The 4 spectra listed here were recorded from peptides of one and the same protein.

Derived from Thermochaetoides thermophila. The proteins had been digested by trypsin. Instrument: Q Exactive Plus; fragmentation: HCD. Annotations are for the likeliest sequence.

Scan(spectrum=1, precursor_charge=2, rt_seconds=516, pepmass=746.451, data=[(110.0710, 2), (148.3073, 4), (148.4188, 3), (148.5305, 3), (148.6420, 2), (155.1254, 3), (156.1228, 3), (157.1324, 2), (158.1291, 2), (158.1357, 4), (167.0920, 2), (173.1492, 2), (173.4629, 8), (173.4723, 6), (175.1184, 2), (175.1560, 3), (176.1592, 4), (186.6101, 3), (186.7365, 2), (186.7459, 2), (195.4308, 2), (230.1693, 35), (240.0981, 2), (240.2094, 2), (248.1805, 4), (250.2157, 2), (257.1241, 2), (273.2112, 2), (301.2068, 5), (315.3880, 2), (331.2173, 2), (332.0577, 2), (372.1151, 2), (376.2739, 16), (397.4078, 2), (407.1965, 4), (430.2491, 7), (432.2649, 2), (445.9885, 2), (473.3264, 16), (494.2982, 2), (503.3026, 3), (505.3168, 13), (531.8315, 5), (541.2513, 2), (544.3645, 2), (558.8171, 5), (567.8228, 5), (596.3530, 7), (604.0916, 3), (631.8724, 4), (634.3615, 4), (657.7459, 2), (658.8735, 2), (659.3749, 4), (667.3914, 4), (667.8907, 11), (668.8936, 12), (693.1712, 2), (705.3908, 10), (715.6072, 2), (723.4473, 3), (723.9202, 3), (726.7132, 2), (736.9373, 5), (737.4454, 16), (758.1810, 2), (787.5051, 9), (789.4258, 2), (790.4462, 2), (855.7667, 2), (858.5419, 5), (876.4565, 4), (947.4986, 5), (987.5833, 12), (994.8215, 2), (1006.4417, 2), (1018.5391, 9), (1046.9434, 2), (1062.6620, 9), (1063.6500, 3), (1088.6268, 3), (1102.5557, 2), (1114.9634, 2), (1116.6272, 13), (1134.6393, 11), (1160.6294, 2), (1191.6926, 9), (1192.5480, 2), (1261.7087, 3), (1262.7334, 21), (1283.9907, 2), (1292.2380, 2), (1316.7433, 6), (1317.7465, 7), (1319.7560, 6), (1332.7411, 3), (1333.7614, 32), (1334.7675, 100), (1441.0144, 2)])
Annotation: 376.2739 y1 +K[+229.1629], 505.3168 y2 +E, 634.3615 y3 +E, 705.3908 y4 +A, 1062.6620 y5 +K[+229.1629], 531.8315 y5(2+), 1191.6926 y6 +E, 596.3530 y6(2+), 301.2068 b1 +[+229.1629]-A, 430.2491 b2 +E, 787.5051 b3 +K[+229.1629], 858.5419 b4 +A, 987.5833 b5 +E, 494.2982 b5(2+), 1116.6272 b6 +E, 558.8171 b6(2+), 273.2112 a1, 1088.6268 a6, 737.4454 precursor-H2O(2+), 230.1693 intact tag
Rank 1: [+229.1629]-AEK[+229.1629]AEEK[+229.1629]
Match confidence: 0.99

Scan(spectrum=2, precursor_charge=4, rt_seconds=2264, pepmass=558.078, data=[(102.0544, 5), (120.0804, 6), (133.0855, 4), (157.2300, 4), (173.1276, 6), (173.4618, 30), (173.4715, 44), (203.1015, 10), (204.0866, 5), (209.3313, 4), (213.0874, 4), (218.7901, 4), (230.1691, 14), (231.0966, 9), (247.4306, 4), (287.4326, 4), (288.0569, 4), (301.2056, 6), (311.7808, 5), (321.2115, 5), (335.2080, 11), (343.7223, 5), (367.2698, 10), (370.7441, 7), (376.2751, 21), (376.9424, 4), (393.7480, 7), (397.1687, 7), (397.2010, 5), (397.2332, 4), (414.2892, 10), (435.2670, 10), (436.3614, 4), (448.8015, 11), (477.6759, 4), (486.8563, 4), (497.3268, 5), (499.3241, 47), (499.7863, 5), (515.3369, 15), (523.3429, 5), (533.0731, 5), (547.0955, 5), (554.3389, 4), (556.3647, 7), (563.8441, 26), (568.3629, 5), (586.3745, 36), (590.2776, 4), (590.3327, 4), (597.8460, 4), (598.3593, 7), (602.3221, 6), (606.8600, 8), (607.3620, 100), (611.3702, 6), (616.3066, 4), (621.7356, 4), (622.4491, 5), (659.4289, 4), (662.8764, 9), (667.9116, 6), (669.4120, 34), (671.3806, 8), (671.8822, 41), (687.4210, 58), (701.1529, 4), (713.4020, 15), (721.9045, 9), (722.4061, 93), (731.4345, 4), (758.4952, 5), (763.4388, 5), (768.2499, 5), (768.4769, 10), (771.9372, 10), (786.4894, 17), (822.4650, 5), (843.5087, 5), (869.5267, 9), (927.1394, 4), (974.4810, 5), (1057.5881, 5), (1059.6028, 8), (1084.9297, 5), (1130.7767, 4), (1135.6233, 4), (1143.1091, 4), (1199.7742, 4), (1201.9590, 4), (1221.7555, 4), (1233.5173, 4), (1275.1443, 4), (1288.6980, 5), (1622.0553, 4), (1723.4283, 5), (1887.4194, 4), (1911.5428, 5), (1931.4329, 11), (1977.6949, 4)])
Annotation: 376.2751 y1 +K[+229.1629], 367.2698 y2(2+) +K[+229.1629], 448.8015 y3(2+) +Y, 499.3241 y4(2+) +T, 563.8441 y5(2+) +E, 607.3620 y6(2+) +S, 671.8822 y7(2+) +E, 722.4061 y8(2+) +T, 771.9372 y9(2+) +V, 822.4650 y10(2+) +T, 301.2056 b1 +[+229.1629]-A, 414.2892 b2 +L, 515.3369 b3 +T, 586.3745 b4 +A, 687.4210 b5 +T, 786.4894 b6 +V, 598.3593 y6-H2O(2+), 662.8764 y7-H2O(2+), 713.4020 y8-H2O(2+), 497.3268 b3-H2O, 568.3629 b4-H2O, 669.4120 b5-H2O, 768.4769 b6-H2O, 869.5267 b7-H2O, 659.4289 a5, 758.4952 a6, 203.1015 internal TE-CO, 213.0874 internal TE-H2O, 231.0966 internal TE, 102.0544 Imm-E, 230.1691 intact tag
Rank 1: [+229.1629]-ALTATVTESETYK[+229.1629]K[+229.1629]
Match confidence: 0.99

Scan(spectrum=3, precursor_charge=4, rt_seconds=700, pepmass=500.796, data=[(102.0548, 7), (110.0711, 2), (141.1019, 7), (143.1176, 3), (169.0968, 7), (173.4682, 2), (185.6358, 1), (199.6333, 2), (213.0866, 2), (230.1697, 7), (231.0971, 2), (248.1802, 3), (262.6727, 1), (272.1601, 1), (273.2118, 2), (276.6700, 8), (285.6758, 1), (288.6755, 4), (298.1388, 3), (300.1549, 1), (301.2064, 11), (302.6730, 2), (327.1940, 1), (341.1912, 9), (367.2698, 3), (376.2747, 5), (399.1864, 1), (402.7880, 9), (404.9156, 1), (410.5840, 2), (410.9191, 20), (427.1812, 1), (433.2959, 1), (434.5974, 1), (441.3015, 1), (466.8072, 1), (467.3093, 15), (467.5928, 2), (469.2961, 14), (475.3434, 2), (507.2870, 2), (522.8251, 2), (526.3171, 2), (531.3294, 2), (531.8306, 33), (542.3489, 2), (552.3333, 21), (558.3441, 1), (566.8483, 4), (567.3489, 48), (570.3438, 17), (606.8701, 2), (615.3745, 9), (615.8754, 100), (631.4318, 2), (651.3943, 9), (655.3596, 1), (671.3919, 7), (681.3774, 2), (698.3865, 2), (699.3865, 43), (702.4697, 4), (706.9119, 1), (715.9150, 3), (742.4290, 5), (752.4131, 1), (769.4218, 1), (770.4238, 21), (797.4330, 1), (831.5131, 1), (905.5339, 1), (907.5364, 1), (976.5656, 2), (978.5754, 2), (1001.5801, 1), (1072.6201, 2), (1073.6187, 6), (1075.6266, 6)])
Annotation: 376.2747 y1 +K[+229.1629], 367.2698 y2(2+) +K[+229.1629], 402.7880 y3(2+) +A, 467.3093 y4(2+) +E, 531.8306 y5(2+) +E, 567.3489 y6(2+) +A, 615.8754 y7(2+) +P, 410.9191 y7(3+), 651.3943 y8(2+) +A, 434.5974 y8(3+), 715.9150 y9(2+) +E, 301.2064 b1 +[+229.1629]-A, 469.2961 b3 +PA, 570.3438 b4 +T, 699.3865 b5 +E, 770.4238 b6 +A, 522.8251 y5-H2O(2+), 558.3441 y6-H2O(2+), 606.8701 y7-H2O(2+), 706.9119 y9-H2O(2+), 552.3333 b4-H2O, 681.3774 b5-H2O, 752.4131 b6-H2O, 273.2118 a1, 441.3015 a3, 542.3489 a4, 671.3919 a5, 742.4290 a6, 141.1019 internal PA-CO, 169.0968 internal PA, 213.0866 internal TE-H2O, 231.0971 internal TE, 298.1388 internal EAP, 399.1864 internal PATE, 427.1812 internal PAEE, 102.0548 Imm-E, 230.1697 intact tag
Rank 1: [+229.1629]-APATEAPAEEAK[+229.1629]K[+229.1629]
Match confidence: 0.99

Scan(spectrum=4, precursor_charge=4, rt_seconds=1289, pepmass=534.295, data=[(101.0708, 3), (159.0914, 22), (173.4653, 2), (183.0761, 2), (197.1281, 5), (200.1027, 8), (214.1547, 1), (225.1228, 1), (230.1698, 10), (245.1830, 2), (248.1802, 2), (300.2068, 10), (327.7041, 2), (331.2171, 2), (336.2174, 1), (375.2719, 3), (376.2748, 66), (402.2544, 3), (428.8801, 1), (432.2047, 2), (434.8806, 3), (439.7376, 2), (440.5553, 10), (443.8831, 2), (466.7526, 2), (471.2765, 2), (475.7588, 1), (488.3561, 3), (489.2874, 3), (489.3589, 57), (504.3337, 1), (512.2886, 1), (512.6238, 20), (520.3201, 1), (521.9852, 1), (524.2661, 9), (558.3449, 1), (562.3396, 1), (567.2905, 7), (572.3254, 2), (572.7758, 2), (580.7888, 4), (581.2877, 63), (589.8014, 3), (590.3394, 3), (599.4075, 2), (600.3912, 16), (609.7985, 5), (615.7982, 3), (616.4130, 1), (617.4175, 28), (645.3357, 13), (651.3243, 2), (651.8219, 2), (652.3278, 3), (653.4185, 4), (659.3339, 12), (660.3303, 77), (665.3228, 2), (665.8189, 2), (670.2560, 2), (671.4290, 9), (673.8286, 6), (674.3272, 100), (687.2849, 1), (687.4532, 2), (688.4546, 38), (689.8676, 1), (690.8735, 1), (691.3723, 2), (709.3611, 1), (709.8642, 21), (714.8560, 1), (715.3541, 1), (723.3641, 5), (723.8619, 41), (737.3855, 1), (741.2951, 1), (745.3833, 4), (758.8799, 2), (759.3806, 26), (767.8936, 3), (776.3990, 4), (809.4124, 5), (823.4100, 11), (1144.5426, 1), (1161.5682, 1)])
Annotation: 376.2748 y1 +K[+229.1629], 489.3589 y2 +L, 245.1830 y2(2+), 617.4175 y3 +Q, 688.4546 y4 +A, 331.2171 b1 +[+229.1629]-T, 402.2544 b2 +A, 489.2874 b3 +S, 590.3394 b4 +T, 776.3990 b6 +AD, 466.7526 b7(2+) +R, 524.2661 b8(2+) +D, 1161.5682 b9 +N, 581.2877 b9(2+), 674.3272 b10(2+) +W, 723.8619 b11(2+) +V, 759.3806 b12(2+) +A, 823.4100 b13(2+) +Q, 599.4075 y3-H2O, 600.3912 y3-NH3, 671.4290 y4-NH3, 336.2174 y4-NH3(2+), 471.2765 b3-H2O, 572.3254 b4-H2O, 1144.5426 b9-NH3, 572.7758 b9-NH3(2+), 665.3228 b10-H2O(2+), 665.8189 b10-NH3(2+), 714.8560 b11-H2O(2+), 715.3541 b11-NH3(2+), 562.3396 a4, 200.1027 internal AQ, 101.0708 Imm-Q, 159.0914 Imm-W, 230.1698 intact tag
Rank 1: [+229.1629]-TASTADRDNWVAQLK[+229.1629]
Match confidence: 0.99

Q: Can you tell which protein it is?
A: Meiotic expression up-regulated protein 6 PH domain-containing protein (CTHT_0073550, G0SHV9, Chaetomium thermophilum).

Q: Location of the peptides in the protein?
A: TASTADRDNWVAQLK (181-195), ALTATVTESETYKK (203-216), APATEAPAEEAKK (232-244), AEKAEEK (510-516).

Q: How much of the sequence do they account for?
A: Covered residues: 49/578 (8%).